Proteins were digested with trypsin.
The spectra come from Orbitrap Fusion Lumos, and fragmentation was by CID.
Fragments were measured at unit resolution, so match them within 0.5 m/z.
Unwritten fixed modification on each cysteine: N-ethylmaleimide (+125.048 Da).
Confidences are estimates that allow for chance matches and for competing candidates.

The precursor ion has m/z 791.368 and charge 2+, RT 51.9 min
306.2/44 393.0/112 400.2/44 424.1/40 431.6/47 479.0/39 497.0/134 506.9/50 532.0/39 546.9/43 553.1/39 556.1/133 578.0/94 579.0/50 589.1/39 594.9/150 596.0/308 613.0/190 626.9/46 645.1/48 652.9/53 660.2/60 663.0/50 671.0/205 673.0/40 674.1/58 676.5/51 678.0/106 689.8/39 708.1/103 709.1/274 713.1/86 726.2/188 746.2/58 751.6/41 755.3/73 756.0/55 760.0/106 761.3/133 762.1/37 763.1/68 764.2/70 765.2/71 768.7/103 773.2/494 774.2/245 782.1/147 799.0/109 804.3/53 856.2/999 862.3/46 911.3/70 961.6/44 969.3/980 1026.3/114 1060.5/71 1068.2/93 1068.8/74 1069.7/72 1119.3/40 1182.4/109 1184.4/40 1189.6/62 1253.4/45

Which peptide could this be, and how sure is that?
{"GVGDANVLGQDYSMR": "99%"}

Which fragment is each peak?
393.0 [y3] | 497.0 [b6-NH3] | 556.1 [y4] | 613.0 [b7] | 671.0 [y5] | 713.1 [y13++] | 726.2 [b8] | 755.3 [a9] | 765.2 [b9-H2O] | 799.0 [y6] | 856.2 [y7] | 911.3 [b10] | 969.3 [y8] | 1026.3 [b11] | 1182.4 [y10] | 1253.4 [y11]